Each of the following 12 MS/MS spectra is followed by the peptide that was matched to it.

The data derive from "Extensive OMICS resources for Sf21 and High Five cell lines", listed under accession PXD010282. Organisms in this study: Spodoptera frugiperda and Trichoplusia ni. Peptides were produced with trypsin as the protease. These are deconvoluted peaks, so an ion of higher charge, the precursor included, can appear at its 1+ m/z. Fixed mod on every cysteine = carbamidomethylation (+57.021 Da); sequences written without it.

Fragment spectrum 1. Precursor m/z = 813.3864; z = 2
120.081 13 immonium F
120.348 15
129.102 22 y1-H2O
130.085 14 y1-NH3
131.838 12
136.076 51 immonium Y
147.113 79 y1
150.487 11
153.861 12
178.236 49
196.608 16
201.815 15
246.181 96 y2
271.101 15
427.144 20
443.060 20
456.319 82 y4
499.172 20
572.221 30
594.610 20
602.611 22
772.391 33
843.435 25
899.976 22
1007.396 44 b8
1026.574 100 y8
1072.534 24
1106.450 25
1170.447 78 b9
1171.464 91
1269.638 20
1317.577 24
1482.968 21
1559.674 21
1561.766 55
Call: EAM[Oxidation]DHPYFYPIVK
Reliability: high
Modifications: oxidation on M3
Theoretical neutral mass: 1624.7596 Da
Precursor mass error: -0.8 ppm
Intensity explained: 48%
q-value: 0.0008

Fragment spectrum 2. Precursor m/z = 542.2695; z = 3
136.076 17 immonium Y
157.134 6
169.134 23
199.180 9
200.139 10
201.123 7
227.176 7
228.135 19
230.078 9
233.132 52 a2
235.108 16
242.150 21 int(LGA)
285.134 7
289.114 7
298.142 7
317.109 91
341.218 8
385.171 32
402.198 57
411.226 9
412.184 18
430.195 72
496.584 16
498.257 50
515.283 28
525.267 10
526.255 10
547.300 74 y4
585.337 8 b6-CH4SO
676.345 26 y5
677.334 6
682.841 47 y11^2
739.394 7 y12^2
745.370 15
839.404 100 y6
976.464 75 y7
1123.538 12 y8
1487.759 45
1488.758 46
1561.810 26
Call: M[Oxidation]LGALFHYEPQFR
Reliability: very high
Modifications: oxidation on M1
Theoretical neutral mass: 1623.7868 Da
Precursor mass error: -0.1 ppm
Intensity explained: 40%
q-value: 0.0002

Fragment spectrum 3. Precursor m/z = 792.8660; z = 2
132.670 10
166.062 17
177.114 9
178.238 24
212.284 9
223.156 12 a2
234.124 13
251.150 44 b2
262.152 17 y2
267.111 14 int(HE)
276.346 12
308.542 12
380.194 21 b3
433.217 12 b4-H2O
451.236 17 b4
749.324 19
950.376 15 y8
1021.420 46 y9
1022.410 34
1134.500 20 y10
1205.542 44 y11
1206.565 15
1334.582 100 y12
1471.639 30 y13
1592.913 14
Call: IHEAIASENENDSR
Reliability: very high
Modifications: none
Theoretical neutral mass: 1583.7176 Da
Precursor mass error: -0.1 ppm
Intensity explained: 68%
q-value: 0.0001

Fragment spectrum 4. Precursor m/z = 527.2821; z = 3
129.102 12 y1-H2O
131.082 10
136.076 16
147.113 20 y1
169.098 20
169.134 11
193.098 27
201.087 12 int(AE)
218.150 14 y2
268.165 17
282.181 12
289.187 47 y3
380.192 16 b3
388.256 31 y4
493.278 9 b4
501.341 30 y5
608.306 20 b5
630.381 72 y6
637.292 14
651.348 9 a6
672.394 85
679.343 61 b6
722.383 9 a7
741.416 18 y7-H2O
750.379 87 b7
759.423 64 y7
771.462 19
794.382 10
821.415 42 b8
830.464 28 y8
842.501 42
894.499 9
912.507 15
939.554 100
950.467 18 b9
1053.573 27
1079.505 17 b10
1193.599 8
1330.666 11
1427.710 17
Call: LEHIDAAAEELVAAK
Reliability: very high
Modifications: none
Theoretical neutral mass: 1578.8253 Da
Precursor mass error: -0.5 ppm
Intensity explained: 57%
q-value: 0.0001

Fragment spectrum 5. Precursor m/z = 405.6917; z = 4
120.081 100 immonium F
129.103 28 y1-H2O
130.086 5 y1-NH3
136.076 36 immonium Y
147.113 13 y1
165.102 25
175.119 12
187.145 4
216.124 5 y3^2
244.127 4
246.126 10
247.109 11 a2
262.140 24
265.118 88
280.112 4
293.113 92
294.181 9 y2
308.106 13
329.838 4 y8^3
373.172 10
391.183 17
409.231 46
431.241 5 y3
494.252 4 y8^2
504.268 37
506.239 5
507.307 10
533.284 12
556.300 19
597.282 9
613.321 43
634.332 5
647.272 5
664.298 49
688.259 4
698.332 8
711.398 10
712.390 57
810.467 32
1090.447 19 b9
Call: [Gln->pyro-Glu]-QYKDDADRDVHFK
Reliability: high
Modifications: cyclisation to pyroglutamate on the N-terminus
Theoretical neutral mass: 1618.7376 Da
Precursor mass error: +0.1 ppm
Intensity explained: 27%
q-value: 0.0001

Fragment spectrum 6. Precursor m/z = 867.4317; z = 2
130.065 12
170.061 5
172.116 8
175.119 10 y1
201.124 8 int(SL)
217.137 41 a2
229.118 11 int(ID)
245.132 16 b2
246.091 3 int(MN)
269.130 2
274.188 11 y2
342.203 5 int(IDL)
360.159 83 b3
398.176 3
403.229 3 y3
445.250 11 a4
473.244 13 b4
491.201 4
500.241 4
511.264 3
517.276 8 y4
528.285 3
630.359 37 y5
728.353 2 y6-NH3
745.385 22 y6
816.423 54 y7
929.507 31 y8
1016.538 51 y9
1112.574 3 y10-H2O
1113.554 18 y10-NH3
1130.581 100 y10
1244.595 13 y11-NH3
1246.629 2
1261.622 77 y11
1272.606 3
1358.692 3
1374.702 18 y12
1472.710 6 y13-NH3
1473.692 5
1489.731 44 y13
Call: MIDLMNSLADLNEVR
Reliability: very high
Modifications: none
Theoretical neutral mass: 1732.8488 Da
Precursor mass error: +0.0 ppm
Intensity explained: 92%
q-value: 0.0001

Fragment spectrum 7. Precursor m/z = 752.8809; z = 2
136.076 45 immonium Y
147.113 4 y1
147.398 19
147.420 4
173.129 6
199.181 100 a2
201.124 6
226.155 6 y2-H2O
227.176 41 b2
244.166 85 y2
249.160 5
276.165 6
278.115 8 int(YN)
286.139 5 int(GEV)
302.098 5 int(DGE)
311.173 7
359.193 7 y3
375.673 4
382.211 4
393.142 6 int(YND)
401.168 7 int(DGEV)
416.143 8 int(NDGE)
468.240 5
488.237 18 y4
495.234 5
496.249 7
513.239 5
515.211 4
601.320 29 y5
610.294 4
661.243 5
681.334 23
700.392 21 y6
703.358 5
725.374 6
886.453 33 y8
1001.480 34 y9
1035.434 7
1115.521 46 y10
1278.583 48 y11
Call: LIYNDGEVIEDPK
Reliability: very high
Modifications: none
Theoretical neutral mass: 1503.7457 Da
Precursor mass error: +1.0 ppm
Intensity explained: 80%
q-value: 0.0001

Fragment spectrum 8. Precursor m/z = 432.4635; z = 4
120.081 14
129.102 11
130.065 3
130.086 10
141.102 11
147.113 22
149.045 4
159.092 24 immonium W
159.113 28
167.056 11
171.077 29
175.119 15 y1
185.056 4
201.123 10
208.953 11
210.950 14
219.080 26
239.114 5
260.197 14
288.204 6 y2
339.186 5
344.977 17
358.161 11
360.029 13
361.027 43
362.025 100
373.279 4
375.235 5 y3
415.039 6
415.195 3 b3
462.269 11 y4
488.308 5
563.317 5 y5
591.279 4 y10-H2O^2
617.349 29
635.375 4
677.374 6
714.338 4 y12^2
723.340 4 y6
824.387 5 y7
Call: LWDLTHHTCTSSLR
Reliability: very high
Modifications: only the fixed ones
Theoretical neutral mass: 1725.8257 Da
Precursor mass error: -0.5 ppm
Intensity explained: 16%
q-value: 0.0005

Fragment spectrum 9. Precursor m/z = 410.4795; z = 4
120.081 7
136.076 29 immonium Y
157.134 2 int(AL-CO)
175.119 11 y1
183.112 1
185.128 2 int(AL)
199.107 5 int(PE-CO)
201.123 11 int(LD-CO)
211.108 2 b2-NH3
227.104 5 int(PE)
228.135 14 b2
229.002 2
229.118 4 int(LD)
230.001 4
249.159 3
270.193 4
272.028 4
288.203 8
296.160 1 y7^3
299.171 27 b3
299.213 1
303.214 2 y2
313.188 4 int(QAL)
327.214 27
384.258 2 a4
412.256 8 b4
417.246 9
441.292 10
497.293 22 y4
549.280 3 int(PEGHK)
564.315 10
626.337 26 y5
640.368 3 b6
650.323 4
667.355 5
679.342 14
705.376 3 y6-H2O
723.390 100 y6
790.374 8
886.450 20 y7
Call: VQALLDIYPEGHKR
Reliability: very high
Modifications: none
Theoretical neutral mass: 1637.8889 Da
Precursor mass error: -0.0 ppm
Intensity explained: 72%
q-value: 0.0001

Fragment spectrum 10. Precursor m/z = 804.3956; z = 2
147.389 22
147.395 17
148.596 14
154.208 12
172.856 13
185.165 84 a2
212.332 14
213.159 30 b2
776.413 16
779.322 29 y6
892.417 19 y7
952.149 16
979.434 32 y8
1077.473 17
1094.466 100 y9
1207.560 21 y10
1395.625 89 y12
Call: VITSLDSLMDEQEK
Reliability: high
Modifications: none
Theoretical neutral mass: 1606.7760 Da
Precursor mass error: +0.4 ppm
Intensity explained: 74%
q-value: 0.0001

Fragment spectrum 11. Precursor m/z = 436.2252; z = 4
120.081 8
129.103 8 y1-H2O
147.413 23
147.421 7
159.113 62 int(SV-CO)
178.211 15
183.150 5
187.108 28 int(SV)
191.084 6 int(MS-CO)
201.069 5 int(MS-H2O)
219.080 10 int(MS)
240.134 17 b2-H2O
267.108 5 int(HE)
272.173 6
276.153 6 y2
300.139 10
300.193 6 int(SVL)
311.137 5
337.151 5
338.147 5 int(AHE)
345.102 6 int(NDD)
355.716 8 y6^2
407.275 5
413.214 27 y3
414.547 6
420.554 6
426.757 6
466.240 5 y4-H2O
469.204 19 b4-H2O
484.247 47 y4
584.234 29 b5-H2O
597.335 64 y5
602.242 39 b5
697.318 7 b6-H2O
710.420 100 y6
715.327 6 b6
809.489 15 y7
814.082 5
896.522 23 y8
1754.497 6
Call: EKNDDIMSVLLAHEK
Reliability: very high
Modifications: none
Theoretical neutral mass: 1740.8716 Da
Precursor mass error: +0.0 ppm
Intensity explained: 82%
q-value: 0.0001

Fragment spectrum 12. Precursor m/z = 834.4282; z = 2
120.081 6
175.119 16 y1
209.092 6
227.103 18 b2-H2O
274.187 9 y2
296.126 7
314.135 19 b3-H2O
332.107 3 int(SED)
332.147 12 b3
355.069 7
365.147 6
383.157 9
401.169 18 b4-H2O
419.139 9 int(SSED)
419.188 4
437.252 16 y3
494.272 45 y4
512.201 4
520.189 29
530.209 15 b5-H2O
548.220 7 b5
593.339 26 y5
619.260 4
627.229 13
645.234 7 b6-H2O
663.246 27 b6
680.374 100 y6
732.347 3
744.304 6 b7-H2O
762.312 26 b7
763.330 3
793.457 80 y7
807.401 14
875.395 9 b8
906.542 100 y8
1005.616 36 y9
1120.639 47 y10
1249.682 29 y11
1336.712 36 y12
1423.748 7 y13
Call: [Acetyl]-TTSSEDVLLSVGYVR
Reliability: very high
Modifications: acetylation on the N-terminus
Theoretical neutral mass: 1666.8414 Da
Precursor mass error: +0.3 ppm
Intensity explained: 86%
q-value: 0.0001